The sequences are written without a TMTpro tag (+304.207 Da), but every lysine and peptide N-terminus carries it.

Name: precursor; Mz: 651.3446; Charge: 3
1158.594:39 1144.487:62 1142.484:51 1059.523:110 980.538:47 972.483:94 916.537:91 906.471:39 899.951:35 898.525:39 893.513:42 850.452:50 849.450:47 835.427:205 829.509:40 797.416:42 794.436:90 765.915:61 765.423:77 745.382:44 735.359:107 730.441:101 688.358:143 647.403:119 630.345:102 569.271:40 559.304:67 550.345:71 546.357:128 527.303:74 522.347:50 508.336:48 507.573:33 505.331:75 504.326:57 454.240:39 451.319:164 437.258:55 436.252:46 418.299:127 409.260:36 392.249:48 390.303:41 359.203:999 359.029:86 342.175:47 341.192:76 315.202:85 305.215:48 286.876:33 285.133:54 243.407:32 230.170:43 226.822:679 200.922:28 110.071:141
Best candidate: LQTM[Oxidation]VSHFTIDPSR
Confidence in the match: high
PTMs: oxidation on M4 | Formula: C79[13C]7H139N21[15N]2O26S | Matched intensity: 53% | Observed mass: 1951.012 Da | Order taken from the database: T9-D11, P12-R14
Fragment ions: 359.203: y3, 835.427: y7, 688.358: y6, 110.071: imm H, 546.357: b2, 418.299: b1, 647.403: b3, 1059.523: y9, 730.441: b4-CH4SO, 972.483: y8, 916.537: b6-CH4SO, 794.436: b4, 341.192: y3-H2O, 559.304: b7++, 285.133: internal HF, 305.215: intact tag, 342.175: y3-NH3, 980.538: b6, 797.416: b11++, 893.513: b5, 390.303: a1, 829.509: b5-CH4SO, 1158.594: y10

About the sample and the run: Digest: trypsin. Spectra from Orbitrap Fusion Lumos.